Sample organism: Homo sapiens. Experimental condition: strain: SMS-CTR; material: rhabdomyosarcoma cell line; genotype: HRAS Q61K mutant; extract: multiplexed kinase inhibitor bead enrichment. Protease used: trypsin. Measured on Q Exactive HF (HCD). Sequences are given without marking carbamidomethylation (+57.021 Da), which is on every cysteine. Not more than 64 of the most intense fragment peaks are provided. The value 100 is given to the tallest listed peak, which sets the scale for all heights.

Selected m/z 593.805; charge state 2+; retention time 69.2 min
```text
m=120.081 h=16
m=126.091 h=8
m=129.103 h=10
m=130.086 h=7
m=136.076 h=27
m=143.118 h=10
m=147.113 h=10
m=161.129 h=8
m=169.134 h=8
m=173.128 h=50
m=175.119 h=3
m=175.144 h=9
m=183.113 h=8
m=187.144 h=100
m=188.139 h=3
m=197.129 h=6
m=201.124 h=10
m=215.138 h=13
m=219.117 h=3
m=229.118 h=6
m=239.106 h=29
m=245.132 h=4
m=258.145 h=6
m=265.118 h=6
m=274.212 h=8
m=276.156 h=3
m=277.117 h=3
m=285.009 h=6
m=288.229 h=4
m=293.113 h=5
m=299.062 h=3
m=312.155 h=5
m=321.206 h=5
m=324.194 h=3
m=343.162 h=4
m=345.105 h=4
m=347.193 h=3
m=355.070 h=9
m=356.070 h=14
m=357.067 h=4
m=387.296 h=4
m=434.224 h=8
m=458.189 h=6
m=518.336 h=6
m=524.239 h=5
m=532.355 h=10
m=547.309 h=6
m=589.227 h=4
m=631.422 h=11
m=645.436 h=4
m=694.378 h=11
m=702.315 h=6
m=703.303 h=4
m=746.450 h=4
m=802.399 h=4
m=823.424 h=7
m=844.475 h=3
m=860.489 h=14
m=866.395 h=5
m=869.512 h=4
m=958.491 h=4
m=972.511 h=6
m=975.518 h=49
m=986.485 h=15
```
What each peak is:
ion	m/z
y1	147.113
y2	276.156
y3	347.193
y4	434.224
y5	547.309
y6	694.378
y7	823.424
y8	986.485
b2	201.124
y1-H2O	129.103
y1-NH3	130.086
y2-H2O	258.145
b2-H2O	183.113
a2	173.128
F immonium	120.081
Y immonium	136.076
Sequence: SIYEFLSAEK - almost certain
Molecular formula: C55H83N11O18; Calculated mass: 1185.5918 Da; Matched intensity: 31%; Backbone bonds with an ion: 8 of 9; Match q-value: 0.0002; Measured neutral mass: 1185.595 Da; Order taken from the database: S1-I2